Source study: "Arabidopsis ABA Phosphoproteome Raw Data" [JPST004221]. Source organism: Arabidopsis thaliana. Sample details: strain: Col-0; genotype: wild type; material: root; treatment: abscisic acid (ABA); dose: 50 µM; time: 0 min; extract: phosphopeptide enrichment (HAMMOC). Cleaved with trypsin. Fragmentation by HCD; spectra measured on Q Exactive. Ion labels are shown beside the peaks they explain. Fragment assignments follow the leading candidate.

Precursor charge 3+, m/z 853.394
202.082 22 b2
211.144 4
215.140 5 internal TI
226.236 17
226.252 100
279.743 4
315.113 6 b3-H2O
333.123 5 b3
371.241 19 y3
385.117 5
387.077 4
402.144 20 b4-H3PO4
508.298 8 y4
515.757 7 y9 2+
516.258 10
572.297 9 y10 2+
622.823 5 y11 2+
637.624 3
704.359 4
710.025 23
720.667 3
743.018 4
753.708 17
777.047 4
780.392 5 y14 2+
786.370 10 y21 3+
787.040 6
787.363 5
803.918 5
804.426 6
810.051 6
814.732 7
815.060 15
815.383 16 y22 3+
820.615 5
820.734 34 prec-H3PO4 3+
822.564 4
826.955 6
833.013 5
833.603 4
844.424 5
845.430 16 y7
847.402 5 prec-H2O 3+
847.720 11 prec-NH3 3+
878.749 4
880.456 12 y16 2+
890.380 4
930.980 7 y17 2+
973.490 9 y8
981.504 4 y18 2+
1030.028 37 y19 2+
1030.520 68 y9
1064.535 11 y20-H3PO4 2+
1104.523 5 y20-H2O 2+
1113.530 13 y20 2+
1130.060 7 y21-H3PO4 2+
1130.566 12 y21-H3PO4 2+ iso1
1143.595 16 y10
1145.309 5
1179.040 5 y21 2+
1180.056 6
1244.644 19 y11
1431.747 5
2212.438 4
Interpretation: NSMS(+79.97)PTTSLESVTIGQSSYHPVR, confident
Mods: phosphorylation on S4
Chemical formula: C104H169N30O41PS
Theoretical neutral mass: 2557.1520 Da
Explained intensity: 58%
Bond coverage: 15 of 22
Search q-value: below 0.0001
Source protein: U-box domain-containing protein 41 (PUB41, Q0WUF6)
Position in protein: 170-192
Taxon: Arabidopsis thaliana
Order not fixed by the main ion series: S8-L9, E10-V12, S17-Y19, P21-R23